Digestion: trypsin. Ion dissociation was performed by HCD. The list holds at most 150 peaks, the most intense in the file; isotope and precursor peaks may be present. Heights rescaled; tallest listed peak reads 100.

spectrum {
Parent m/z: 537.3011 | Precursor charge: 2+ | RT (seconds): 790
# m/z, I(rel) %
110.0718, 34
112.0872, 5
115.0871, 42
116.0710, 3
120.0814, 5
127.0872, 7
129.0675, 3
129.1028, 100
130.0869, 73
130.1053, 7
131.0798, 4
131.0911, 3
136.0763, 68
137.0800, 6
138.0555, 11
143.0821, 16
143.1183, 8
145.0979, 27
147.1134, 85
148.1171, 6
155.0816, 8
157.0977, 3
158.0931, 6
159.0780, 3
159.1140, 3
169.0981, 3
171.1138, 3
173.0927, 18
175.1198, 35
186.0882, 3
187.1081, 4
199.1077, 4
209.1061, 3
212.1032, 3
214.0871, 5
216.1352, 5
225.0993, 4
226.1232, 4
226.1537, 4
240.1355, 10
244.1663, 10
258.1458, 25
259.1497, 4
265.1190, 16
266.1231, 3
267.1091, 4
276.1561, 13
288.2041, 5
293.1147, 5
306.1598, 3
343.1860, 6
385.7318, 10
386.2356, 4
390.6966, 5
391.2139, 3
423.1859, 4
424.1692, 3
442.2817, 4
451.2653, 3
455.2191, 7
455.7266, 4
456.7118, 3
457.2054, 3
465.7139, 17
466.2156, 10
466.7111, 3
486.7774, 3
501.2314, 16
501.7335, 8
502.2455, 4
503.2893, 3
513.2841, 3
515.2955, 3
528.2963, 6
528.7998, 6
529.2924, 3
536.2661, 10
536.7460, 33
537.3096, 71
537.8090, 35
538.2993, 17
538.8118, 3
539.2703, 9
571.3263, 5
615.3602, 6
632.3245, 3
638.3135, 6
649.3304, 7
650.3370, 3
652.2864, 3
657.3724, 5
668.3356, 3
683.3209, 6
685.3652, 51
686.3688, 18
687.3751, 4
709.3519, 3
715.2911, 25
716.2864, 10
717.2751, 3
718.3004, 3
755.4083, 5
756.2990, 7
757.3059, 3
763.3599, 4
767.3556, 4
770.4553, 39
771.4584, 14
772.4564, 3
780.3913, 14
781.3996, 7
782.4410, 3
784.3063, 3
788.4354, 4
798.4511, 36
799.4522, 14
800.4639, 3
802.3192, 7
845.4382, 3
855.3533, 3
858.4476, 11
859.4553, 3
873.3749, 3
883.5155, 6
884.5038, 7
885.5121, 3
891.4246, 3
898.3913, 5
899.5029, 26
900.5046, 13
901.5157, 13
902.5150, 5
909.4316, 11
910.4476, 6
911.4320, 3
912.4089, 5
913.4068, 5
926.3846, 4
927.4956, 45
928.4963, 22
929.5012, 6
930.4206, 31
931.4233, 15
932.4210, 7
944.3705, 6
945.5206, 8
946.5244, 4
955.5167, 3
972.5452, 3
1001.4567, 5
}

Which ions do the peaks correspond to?
112.0872: imm R-NH3; 129.1028: y1-H2O; 130.0869: y1-NH3; 130.1053: y1-H2O isotope; 131.0911: y1-NH3 isotope; 145.0979: a2; 147.1134: y1; 148.1171: y1 isotope; 155.0816: b2-H2O; 173.0927: b2; 258.1458: y2-H2O; 259.1497: y2-H2O isotope; 276.1561: y2; 343.1860: b6++; 391.2139: b7-NH3++; 442.2817: b4; 451.2653: y7++; 486.7774: y8++; 503.2893: y4; 513.2841: internal-LREN; 528.2963: precursor-H2O++; 528.7998: precursor-NH3++; 571.3263: b5; 632.3245: y5; 657.3724: a6; 668.3356: b6-NH3; 685.3652: b6; 686.3688: b6 isotope; 687.3751: b6 2nd isotope; 770.4553: a7; 771.4584: a7 isotope; 772.4564: a7 2nd isotope; 788.4354: y6; 798.4511: b7; 799.4522: b7 isotope; 883.5155: y7-H2O; 884.5038: y7-NH3; 885.5121: y7-NH3 isotope; 899.5029: a8; 900.5046: a8 isotope; 901.5157: y7; 902.5150: y7 isotope; 927.4956: b8; 928.4963: b8 isotope; 929.5012: b8 2nd isotope; 955.5167: y8-NH3; 972.5452: y8

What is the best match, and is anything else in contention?
TALRENLEK, probability 0.99

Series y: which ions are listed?
y1, y2, y4, y5, y6, y7 and y8.

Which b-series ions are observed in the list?
b2, b4, b5, b6, b7 and b8.

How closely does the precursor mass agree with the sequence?
By calculation the m/z is 537.3011, which means an error of 0.0 ppm.